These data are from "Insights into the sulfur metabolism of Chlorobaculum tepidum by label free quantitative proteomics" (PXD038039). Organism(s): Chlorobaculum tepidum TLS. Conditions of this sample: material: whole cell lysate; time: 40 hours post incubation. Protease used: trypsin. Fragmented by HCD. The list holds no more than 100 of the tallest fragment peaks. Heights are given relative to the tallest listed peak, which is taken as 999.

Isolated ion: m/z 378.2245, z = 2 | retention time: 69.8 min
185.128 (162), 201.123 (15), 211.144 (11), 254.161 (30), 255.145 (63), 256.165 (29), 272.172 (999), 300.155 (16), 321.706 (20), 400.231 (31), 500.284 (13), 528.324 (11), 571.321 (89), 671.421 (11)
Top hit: ALALDPR
Conf.: very strong, 98%
Chemical formula: C33H58N10O10 | Calculated mass: 754.4337 Da | Precursor mass error: +0.9 ppm | Matched intensity: 93% | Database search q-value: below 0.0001 | Organism: Chlorobaculum tepidum | Observed mass: 754.434 Da | Residues the ladder does not order: A1-L2, L4-D5, P6-R7
Peak annotations:
| m/z | ion |
|---|---|
| 272.17 | y2 +PR |
| 500.28 | y4 +LD |
| 571.32 | y5 +A |
| 185.13 | b2 +AL |
| 256.17 | b3 +A |
| 254.16 | y2-18 |
| 255.15 | y2-17 |
| 300.16 | internal ALD |